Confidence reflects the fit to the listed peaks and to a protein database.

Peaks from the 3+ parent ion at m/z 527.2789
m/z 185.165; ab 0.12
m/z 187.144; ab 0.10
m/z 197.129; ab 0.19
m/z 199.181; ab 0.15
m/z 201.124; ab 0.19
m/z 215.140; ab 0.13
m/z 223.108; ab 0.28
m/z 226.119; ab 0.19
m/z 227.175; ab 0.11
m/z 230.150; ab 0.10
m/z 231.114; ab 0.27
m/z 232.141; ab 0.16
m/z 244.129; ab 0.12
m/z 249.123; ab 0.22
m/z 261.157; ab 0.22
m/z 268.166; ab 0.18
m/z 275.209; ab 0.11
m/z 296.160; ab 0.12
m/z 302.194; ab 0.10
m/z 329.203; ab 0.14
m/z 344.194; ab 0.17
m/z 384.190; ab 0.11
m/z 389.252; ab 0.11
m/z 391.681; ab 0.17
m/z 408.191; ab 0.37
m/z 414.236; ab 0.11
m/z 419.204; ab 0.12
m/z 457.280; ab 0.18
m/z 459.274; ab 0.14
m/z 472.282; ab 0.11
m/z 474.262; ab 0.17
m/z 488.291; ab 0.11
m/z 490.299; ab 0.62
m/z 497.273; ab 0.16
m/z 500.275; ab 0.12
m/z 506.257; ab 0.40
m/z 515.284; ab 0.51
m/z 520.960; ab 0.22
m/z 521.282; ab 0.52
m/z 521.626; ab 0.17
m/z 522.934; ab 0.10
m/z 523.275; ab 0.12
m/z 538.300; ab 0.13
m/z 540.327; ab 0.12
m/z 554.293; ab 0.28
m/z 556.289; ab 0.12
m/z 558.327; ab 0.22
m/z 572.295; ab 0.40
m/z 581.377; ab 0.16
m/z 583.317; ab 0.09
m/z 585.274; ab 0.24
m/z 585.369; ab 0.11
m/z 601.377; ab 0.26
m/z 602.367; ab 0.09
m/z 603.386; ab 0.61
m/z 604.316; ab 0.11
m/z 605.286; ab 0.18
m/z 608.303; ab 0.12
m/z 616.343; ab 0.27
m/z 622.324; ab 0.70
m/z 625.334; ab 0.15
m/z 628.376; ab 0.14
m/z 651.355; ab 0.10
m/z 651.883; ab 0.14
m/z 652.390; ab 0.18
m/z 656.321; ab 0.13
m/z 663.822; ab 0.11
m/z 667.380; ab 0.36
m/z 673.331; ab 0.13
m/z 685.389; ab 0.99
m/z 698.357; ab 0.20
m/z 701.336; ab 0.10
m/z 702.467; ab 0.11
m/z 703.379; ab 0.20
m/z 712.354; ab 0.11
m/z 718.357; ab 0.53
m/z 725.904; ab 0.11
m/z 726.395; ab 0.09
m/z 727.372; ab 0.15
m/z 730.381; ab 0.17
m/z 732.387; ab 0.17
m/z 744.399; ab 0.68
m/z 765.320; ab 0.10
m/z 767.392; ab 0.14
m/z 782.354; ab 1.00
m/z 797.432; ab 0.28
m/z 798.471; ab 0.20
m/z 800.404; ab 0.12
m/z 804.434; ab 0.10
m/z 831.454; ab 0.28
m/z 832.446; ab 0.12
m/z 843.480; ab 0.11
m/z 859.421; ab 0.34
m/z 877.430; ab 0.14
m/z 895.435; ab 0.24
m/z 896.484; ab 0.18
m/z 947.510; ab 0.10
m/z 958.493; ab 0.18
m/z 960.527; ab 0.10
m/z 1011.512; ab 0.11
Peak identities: 261.16 y2 +NK, 408.19 y3 +M(ox), 521.28 y4 +L, 622.32 y5 +T, 782.35 y6 +C(cam), 391.68 y6²⁺, 895.44 y7 +L, 414.24 b4, 572.30 b6 +GT, 685.39 b7 +I, 798.47 b8 +L, 958.49 b9 +C(cam), 244.13 y2-NH3, 344.19 y3-CH4SO, 457.28 y4-CH4SO, 558.33 y5-CH4SO, 604.32 y5-H2O, 605.29 y5-NH3, 718.36 y6-CH4SO, 765.32 y6-NH3, 877.43 y7-H2O, 554.29 b6-H2O, 667.38 b7-H2O
Candidates:
1. GLKDGTILC(cam)TLM(ox)NK (prob. 0.98)
Precursor mass error: +2.5 ppm
Explained intensity: 35%
Cleavages seen: 8 of 13
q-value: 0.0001
Source protein: Calponin-2 (CNN2, Q99439)
Position in protein: 53-66
Neutral mass: 1578.815 Da
Residues whose order the peaks leave open: G1-D4, G5-T6, N13-K14
Probable second peptide in the scan: EFTKLEEVLTNKK/3 at m/z 526.96, with 275.21 y2, 389.25 y3, 490.30 y4, 506.26 b4, 603.39 y5

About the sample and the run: organism=Homo sapiens. Experimental condition: health: colorectal cancer. Digested with trypsin. Acquisition details: instrument Q Exactive, fragmentation HCD.